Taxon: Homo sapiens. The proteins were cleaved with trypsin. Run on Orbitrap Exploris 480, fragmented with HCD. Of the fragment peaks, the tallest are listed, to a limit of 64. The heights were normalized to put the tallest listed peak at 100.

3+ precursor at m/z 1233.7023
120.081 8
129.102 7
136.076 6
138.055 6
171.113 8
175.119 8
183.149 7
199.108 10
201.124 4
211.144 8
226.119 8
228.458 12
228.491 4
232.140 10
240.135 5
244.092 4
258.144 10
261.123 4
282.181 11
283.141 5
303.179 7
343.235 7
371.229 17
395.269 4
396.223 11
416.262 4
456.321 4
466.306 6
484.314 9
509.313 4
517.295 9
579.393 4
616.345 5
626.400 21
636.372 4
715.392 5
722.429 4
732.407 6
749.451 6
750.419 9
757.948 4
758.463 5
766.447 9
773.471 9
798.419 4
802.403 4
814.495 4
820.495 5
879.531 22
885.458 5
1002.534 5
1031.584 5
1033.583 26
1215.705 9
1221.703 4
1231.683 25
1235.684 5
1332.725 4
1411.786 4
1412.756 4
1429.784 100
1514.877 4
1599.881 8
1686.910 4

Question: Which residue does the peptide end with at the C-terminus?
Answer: Arginine, symbol R.

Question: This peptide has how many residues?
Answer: It contains 37 residues.

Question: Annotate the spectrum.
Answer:
y1: 175.12
y2: 232.14
y3: 303.18
y4: 416.26
y6: 626.40
y7: 773.47
y9^2: 517.30
y11: 1231.68
y11^2: 616.35
y12: 1332.73
y13: 1429.78
y13^2: 715.39
y15: 1599.88
y16: 1686.91
b2: 201.12
b3: 258.14
b4: 371.23
b5: 484.31
b8: 766.45
b9: 879.53
y13-H2O: 1411.79
y13-NH3: 1412.76
b3-H2O: 240.14
b5-H2O: 466.31
b13-H2O: 1215.71
a4: 343.24
a5: 456.32
int GL: 171.11
int LP-CO: 183.15
int PT: 199.11
int LP: 211.14
int PQ: 226.12
int PY: 261.12
int PLA: 282.18
int PQG: 283.14
int IPLA: 395.27
int LPQG: 396.22
immonium F: 120.08
immonium Y: 136.08

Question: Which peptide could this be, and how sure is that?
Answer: ISGLLPQGLPGSIPLALALSNSGLPTPTPYFPILAGR, 99%

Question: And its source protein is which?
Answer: Zinc finger protein castor homolog 1 (CASZ1, Q86V15), residues 772 to 808.

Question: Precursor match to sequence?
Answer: The m/z calculates to 1233.7010, so the error is +1.1 ppm.